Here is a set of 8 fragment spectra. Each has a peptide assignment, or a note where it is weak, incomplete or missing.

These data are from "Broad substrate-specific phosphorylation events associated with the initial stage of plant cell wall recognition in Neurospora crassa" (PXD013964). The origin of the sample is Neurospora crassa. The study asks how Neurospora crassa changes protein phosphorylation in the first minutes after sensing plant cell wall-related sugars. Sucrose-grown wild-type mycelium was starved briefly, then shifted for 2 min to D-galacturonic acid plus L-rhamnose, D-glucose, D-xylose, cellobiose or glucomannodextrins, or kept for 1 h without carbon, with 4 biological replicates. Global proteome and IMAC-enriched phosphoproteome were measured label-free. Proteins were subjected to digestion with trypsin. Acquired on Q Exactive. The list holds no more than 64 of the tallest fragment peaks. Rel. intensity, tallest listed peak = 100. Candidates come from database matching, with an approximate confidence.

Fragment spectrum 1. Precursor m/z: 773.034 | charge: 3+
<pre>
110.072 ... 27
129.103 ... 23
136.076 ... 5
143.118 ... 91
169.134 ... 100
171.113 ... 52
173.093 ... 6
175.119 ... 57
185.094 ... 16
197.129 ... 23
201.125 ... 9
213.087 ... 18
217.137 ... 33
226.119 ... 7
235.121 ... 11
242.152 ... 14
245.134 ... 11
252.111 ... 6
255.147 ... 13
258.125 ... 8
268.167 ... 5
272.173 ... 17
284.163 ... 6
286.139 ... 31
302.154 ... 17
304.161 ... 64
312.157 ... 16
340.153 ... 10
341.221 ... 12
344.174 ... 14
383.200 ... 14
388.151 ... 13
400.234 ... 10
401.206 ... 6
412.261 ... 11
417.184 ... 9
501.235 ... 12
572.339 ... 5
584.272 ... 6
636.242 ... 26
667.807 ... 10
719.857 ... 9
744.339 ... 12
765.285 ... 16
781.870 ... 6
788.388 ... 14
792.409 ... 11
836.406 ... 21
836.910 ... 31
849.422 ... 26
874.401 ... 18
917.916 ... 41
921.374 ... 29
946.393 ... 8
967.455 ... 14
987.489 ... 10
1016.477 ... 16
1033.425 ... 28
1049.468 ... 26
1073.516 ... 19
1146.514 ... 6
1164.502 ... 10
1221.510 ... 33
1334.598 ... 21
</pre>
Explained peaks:
175.119  y_1 +R
304.161  y_2 +E
636.242  y_5 +GC[Carbamidomethyl]D
765.285  y_6 +E
921.374  y_8 +GV
1049.468  y_9 +K
1164.502  y_10 +D
1221.510  y_11 +G
1334.598  y_12 +L
667.807  y_12 2+
874.401  y_16 2+
917.916  y_17 2+ +S
967.455  y_18 2+ +V
171.113  b_2 +AV
286.139  b_3 +D
143.118  a_2
169.134  PV-CO internal
185.094  DP-CO internal
197.129  PV internal
213.087  DP internal
284.163  PVS internal
312.157  VDP internal
341.221  NIL internal
584.272  PVSGEN internal
Putative peptide: AVDPVSGENILGDKGVEGC[Carbamidomethyl]DER selected as M+1 0.99
PTMs: carbamidomethylation on C19 | Elemental formula: C94H154N28O38S | Theoretical neutral mass: 2315.0700 Da | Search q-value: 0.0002 | Stretches of unproven order: A1-V2, G7-I10, G15-V16, G18-D20

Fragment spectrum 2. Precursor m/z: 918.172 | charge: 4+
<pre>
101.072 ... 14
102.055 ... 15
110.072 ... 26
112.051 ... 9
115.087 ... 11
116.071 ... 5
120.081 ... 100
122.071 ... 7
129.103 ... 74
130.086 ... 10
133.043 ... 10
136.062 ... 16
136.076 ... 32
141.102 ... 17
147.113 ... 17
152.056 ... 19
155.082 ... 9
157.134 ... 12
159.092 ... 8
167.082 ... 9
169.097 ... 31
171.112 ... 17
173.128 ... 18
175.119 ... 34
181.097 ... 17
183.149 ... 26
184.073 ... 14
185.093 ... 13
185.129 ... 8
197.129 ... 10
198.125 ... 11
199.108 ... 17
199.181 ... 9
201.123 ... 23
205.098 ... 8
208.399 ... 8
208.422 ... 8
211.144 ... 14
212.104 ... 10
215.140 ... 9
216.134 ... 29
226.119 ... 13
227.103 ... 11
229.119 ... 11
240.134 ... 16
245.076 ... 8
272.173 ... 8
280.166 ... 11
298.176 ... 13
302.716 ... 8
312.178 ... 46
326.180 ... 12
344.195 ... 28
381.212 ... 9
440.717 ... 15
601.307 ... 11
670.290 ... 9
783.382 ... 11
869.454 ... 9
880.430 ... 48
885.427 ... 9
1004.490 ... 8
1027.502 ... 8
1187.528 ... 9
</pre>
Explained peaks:
175.119  y_1 +R
312.178  y_2 +H
670.290  y_5 +QDD
783.382  y_6 +L
880.430  y_7 +P
440.717  y_7 2+
1027.502  y_8 +F
1187.528  y_9 +C[Carbamidomethyl]
216.134  b_2 +SK
344.195  b_3 +Q
205.098  y_3-H2O 2+
198.125  b_2-H2O
199.108  b_2-NH3
326.180  b_3-H2O
101.072  immonium Q
102.055  immonium E
110.072  immonium H
120.081  immonium F
133.043  immonium C(cam)
Putative peptide: SKQPT[Phospho]VIDDTASLATNKSAEEDVC[Carbamidomethyl]FPLQDDHR selected as M+2 0.35 or SKQPTVIDDTAS[Phospho]LATNKSAEEDVC[Carbamidomethyl]FPLQDDHR selected as M+2 0.15 or SKQPTVIDDTASLATNKS[Phospho]AEEDVC[Carbamidomethyl]FPLQDDHR selected as M+2 0.15 or SKQPTVIDDT[Phospho]ASLATNKSAEEDVC[Carbamidomethyl]FPLQDDHR selected as M+2 0.15

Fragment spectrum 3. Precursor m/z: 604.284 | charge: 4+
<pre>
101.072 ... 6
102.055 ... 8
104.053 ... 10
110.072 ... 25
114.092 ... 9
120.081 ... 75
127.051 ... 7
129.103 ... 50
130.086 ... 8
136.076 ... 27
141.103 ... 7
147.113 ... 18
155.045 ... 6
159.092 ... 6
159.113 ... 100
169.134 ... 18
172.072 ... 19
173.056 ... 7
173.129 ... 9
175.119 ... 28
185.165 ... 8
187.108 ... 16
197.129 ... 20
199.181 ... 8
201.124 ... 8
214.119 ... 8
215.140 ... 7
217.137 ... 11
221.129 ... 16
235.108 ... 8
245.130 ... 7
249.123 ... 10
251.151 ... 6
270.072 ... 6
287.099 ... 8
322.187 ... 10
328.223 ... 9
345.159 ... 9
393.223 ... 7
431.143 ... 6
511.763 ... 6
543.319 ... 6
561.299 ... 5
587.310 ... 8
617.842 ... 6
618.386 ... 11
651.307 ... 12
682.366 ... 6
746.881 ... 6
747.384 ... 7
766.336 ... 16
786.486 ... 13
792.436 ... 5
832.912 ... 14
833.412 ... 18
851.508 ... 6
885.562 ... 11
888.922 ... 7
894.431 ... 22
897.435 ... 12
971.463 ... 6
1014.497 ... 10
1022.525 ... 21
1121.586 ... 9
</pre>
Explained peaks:
175.119  y_1 +R
393.223  y_3 +FA
651.307  y_5 +EE
766.336  y_6 +D
894.431  y_7 +K
1022.525  y_8 +K
511.763  y_8 2+
1121.586  y_9 +V
561.299  y_9 2+
617.842  y_10 2+ +L
682.366  y_11 2+ +E
746.881  y_12 2+ +E
832.912  y_14 2+ +GD
897.435  y_15 2+ +E
187.108  b_2 +SV
888.922  y_15-NH3 2+
159.113  a_2
172.072  NG internal
173.056  GD internal
214.119  VN internal
287.099  NGD internal
431.143  EGDE internal
102.055  immonium E
120.081  immonium F
747.384  y_12 2+ iso1
833.412  y_14 2+ iso1
Putative peptide: SVNGDFEGDEELVKKDEEFAR selected as M+1 0.75 or SVN[Deamidated]GDFEGDEELVKKDEEFAR 0.25

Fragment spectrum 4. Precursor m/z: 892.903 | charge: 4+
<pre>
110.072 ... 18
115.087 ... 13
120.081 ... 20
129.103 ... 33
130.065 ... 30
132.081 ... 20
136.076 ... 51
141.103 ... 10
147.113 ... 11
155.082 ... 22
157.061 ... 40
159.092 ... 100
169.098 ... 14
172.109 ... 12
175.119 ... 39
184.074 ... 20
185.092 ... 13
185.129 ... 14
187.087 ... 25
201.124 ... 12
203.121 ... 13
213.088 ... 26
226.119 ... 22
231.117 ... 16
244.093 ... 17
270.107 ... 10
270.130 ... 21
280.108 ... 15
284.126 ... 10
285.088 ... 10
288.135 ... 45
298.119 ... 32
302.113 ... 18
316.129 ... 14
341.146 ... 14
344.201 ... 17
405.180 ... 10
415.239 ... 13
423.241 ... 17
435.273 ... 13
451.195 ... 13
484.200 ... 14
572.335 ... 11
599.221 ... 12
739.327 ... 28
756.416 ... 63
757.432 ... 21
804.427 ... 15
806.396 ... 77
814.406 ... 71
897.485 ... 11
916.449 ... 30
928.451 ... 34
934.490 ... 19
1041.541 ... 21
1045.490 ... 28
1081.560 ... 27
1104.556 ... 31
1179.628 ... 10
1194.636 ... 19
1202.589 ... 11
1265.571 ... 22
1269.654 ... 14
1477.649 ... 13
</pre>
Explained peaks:
175.119  y_1 +R
435.273  y_3 +FL
572.335  y_4 +H
756.416  y_6 +PS
916.449  y_7 +C[Carbamidomethyl]
1045.490  y_8 +E
1265.571  y_10 +GY
1477.649  y_12 +PD
739.327  y_12 2+
316.129  b_2 +EW
298.119  b_2-H2O
484.200  b_3-H2O
599.221  b_4-H2O
288.135  a_2
270.107  PDG internal
110.072  immonium H
120.081  immonium F
136.076  immonium Y
159.092  immonium W
Putative peptide: EWWDAEQYHQLYLVNNPDGYEC[Carbamidomethyl]PSHFLR selected as M+2 0.65 or EWWDAEQYHQLYLVNN[Deamidated]PDGYEC[Carbamidomethyl]PSHFLR selected as M+1 0.10 or EWWDAEQYHQLYLVN[Deamidated]NPDGYEC[Carbamidomethyl]PSHFLR selected as M+1 0.05

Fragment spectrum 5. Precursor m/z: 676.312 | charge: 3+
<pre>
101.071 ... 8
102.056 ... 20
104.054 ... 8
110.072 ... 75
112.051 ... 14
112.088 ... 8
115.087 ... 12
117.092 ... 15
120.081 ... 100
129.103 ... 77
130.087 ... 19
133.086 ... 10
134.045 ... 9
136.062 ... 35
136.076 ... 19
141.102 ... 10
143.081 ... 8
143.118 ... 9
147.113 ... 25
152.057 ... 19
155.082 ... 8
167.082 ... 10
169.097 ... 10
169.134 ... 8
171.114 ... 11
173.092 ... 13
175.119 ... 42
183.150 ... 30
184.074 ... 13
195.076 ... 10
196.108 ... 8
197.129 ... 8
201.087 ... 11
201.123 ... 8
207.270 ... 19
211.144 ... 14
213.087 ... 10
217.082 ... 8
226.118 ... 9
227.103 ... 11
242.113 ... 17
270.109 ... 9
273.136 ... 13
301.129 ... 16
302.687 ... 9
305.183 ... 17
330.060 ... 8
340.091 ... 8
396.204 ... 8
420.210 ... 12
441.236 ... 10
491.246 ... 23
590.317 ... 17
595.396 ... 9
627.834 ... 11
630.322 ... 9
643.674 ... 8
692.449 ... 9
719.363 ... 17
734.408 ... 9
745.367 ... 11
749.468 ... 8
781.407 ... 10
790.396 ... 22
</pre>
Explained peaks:
147.113  y_1 +K
305.183  y_3 +SA
420.210  y_4 +D
491.246  y_5 +A
590.317  y_6 +V
719.363  y_7 +E
790.396  y_8 +A
340.091  b_3 +SAT[Phospho]
129.103  y_1-H2O
130.087  y_1-NH3
201.123  y_2-NH3
242.113  b_3-H3PO4
781.407  b_8-H3PO4
102.056  immonium E
Putative peptide: SAT[Phospho]PITEVADTAAEVADSAK 0.45 or S[Phospho]ATPITEVADTAAEVADSAK 0.40

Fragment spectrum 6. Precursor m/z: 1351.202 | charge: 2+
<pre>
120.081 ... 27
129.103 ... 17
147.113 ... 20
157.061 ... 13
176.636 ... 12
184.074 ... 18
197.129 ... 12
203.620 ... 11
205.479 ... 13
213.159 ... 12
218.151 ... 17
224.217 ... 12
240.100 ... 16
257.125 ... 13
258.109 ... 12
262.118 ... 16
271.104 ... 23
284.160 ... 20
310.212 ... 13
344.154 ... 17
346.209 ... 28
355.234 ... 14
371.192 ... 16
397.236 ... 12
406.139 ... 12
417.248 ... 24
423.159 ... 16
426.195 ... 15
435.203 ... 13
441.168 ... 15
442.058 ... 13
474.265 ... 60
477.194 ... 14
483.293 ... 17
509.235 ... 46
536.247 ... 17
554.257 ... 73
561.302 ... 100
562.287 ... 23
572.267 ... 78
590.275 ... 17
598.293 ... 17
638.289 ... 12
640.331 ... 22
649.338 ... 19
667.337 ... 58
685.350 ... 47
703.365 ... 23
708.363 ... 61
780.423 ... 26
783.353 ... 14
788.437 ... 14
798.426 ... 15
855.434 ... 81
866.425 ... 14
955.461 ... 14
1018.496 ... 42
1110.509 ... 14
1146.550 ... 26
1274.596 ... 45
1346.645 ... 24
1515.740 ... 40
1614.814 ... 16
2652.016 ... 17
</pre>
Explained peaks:
147.113  y_1 +K
218.151  y_2 +A
346.209  y_4 +GA
417.248  y_5 +A
474.265  y_6 +G
561.302  y_7 +S
708.363  y_8 +F
855.434  y_9 +F
1018.496  y_10 +Y
1146.550  y_12 +GA
1274.596  y_14 +GA
1515.740  y_17 +GLA
1614.814  y_18 +V
477.194  b_6
590.275  b_7 +I
703.365  b_8 +L
129.103  y_1-H2O
184.074  b_3-H2O
271.104  b_4-H2O
572.267  b_7-H2O
685.350  b_8-H2O
798.426  b_9-H2O
257.125  AGAG internal
355.234  LLGA internal
120.081  immonium F
Putative peptide: GGSSSTILLGAAAVGLAGAGAYFFSGAGAAK selected as M+1 0.99
PTMs: none | Elemental formula: C121H190N32O38 | Theoretical neutral mass: 2699.3919 Da | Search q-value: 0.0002 | Stretches of unproven order: G1-T6, L9-A13, G15-A17, G18-A19, G20-A21, G28-A29

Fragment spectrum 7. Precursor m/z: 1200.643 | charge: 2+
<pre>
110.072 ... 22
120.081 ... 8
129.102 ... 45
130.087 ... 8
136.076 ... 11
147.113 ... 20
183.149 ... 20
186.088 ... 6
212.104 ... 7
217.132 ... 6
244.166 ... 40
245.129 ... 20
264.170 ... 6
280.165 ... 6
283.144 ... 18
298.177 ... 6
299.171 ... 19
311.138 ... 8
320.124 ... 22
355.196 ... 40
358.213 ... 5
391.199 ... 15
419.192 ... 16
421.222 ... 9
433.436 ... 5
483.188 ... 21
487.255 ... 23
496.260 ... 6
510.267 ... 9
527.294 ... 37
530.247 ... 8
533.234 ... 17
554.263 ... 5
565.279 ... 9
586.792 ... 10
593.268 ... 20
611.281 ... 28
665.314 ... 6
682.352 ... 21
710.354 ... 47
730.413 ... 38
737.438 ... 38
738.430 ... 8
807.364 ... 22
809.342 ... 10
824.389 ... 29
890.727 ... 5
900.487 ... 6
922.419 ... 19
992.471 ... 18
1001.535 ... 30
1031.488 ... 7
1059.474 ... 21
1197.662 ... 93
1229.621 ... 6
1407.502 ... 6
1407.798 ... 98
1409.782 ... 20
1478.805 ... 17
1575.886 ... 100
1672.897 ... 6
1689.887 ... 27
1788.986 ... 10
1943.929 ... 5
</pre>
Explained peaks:
527.294  y_5
737.438  y_7 +PI
900.487  y_8 +Y
1001.535  y_9 +T
1197.662  y_11 +PV
1407.798  y_13 +PI
1575.886  y_15 +PA
1788.986  y_17 +VN
496.260  b_4
611.281  b_5 +D
710.354  b_6 +V
824.389  b_7 +N
992.471  b_9 +PA
510.267  y_5-NH3
1672.897  y_16-NH3
421.222  b_3-H2O
593.268  b_5-H2O
807.364  b_7-NH3
264.170  a_2
682.352  a_6
212.104  NP internal
280.165  PVT-H2O internal
283.144  YF-CO internal
298.177  PVT internal
311.138  YF internal
320.124  FGD internal
419.192  FGDV internal
483.188  YFGD internal
120.081  immonium F
136.076  immonium Y
Putative peptide: KYFGDVNPAPIPVTYPIPTGPR selected as M+1 0.90
PTMs: none | Elemental formula: C114H171N27O30 | Theoretical neutral mass: 2398.2685 Da | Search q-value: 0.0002 | Stretches of unproven order: K1-G4, P8-A9, P10-I11, P12-V13, P16-I17, P18-R22

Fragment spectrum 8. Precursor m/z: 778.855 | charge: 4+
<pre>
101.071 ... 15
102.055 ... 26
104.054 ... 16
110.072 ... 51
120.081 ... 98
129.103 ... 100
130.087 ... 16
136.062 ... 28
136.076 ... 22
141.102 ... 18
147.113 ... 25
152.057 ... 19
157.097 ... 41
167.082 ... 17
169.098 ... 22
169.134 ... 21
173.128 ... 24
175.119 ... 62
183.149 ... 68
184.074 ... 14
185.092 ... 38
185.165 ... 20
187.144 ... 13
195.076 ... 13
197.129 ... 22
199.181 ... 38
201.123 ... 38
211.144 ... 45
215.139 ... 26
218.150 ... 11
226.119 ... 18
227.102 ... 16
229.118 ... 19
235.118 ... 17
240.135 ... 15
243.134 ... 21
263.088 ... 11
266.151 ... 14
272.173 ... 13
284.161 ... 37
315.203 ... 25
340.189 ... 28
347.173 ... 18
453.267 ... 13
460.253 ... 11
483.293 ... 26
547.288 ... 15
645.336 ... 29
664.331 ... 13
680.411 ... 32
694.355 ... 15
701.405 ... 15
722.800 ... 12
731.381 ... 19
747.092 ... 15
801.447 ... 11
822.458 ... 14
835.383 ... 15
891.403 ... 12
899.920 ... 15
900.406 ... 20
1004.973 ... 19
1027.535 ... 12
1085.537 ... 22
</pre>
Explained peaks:
147.113  y_1 +K
218.150  y_2 +A
315.203  y_3 +P
483.293  y_5 +PA
1027.535  y_10
185.092  b_2 +SP
284.161  b_3 +V
129.103  y_1-H2O
130.087  y_1-NH3
201.123  y_2-NH3
167.082  b_2-H2O
266.151  b_3-H2O
157.097  a_2
240.135  APA internal
102.055  immonium E
120.081  immonium F
Putative peptide: SPVLEDDDFES[Phospho]DADDKILSEAEKPAPAK selected as M+1 0.80 or SPVLEDDDFESDADDKILS[Phospho]EAEKPAPAK selected as M+1 0.05